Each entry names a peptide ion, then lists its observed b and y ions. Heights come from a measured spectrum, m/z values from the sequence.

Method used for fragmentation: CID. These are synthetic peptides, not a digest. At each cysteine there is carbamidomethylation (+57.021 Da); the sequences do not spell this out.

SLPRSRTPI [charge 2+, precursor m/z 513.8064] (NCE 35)
201.123=174 = b2
227.642=14 = b4++
229.155=493 = y2
243.655=3 = y4++
271.158=4 = b5++
298.176=8 = b3
349.209=999 = b6++
365.222=13 = y6++
399.733=651 = b7++
413.748=786 = y7++
448.259=638 = b8++
454.277=135 = b4
470.290=60 = y8++
486.303=77 = y4
541.309=37 = b5
573.336=380 = y5
697.410=151 = b6
729.437=14 = y6
798.458=4 = b7
826.489=88 = y7
895.511=3 = b8
939.573=1 = y8

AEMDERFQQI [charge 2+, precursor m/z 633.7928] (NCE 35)
201.087=27 = b2
260.160=81 = y2
332.127=14 = b3
346.198=3 = y5++
388.219=26 = y3
440.187=3 = b7++
447.154=32 = b4
468.233=45 = y7++
504.216=57 = b8++
533.753=158 = y8++
535.287=61 = y4
568.245=999 = b9++
576.197=36 = b5
598.274=37 = y9++
691.389=38 = y5
732.298=96 = b6
820.431=48 = y6
879.367=108 = b7
935.458=80 = y7
1007.425=321 = b8
1066.499=76 = y8
1135.484=21 = b9
1195.541=1 = y9

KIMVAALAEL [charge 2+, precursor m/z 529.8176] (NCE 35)
242.186=26 = b2
261.145=195 = y2
272.170=1 = b5++
332.182=424 = y3
364.230=48 = b7++
373.227=142 = b3
399.749=198 = b8++
445.266=314 = y4
464.270=871 = b9++
472.295=431 = b4
516.303=235 = y5
543.332=276 = b5
587.340=242 = y6
614.369=489 = b6
686.408=148 = y7
727.453=999 = b7
798.491=693 = b8
817.449=35 = y8
927.533=747 = b9
930.533=3 = y9

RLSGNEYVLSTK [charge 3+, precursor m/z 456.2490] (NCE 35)
147.113=39 = y1
168.100=3 = y3++
179.116=1 = b3++
224.642=33 = y4++
248.160=50 = y2
264.648=44 = b5++
270.192=44 = b2
274.176=124 = y5++
329.169=436 = b6++
335.193=313 = y3
355.708=244 = y6++
357.224=70 = b3
410.701=458 = b7++
414.246=84 = b4
420.229=110 = y7++
448.277=999 = y4
460.235=56 = b8++
477.251=26 = y8++
505.761=23 = y9++
516.777=372 = b9++
528.289=144 = b5
547.345=865 = y5
549.277=44 = y10++
560.293=157 = b10++
610.817=37 = b11++
657.331=509 = b6
710.408=405 = y6
820.395=176 = b7
839.451=21 = y7
919.463=46 = b8
1032.547=1 = b9
1097.547=1 = y10

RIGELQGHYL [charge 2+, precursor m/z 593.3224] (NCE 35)
270.192=6 = b2
295.165=102 = y2
327.214=6 = b3
349.203=1 = b6++
432.224=550 = y3
446.243=959 = b8++
456.257=54 = b4
458.730=1 = y8++
489.246=60 = y4
515.272=11 = y9++
527.775=999 = b9++
569.341=66 = b5
617.304=17 = y5
697.399=151 = b6
730.388=35 = y6
754.421=187 = b7
859.431=2 = y7
891.480=301 = b8
916.452=9 = y8
1029.536=7 = y9
1054.543=1 = b9

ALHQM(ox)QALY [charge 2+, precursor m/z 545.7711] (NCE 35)
182.081=140 = y1
185.128=9 = b2
225.627=1 = b4++
295.165=165 = y2
299.144=1 = b5++
322.187=15 = b3
363.174=14 = b6++
366.202=24 = y3
398.692=9 = b7++
450.246=8 = b4
453.711=3 = y7++
455.234=999 = b8++
494.261=23 = y4
510.253=6 = y8++
597.281=26 = b5
641.296=6 = y5
725.340=62 = b6
769.355=11 = y6
796.377=395 = b7
906.414=4 = y7
909.461=472 = b8